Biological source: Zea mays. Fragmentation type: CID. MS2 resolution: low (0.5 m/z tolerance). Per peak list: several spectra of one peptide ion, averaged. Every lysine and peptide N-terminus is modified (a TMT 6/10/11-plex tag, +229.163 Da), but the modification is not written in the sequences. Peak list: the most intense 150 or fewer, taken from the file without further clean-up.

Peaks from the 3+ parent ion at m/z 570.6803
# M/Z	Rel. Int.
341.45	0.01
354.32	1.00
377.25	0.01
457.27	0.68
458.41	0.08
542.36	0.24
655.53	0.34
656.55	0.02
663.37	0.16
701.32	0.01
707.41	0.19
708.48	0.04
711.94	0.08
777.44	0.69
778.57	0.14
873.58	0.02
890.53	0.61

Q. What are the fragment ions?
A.
663.37 → y5
777.44 → y6 +N
890.53 → y7 +I
457.27 → b3 +AVG
707.41 → b5 +LH
354.32 → b5++
655.53 → b10++
711.94 → b11++ +L
873.58 → y7-NH3
542.36 → a4
708.48 → b5 iso1
778.57 → y6 iso1

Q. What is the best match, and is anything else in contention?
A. AVGLHLINFDLIR
Match probability: 0.99

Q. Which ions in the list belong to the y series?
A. y5, y6 and y7.

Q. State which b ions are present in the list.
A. b3, b5, b10 and b11.

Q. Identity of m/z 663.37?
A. m/z 663.37 corresponds to y5, i.e. the last 5 residues (FDLIR), charge 1+.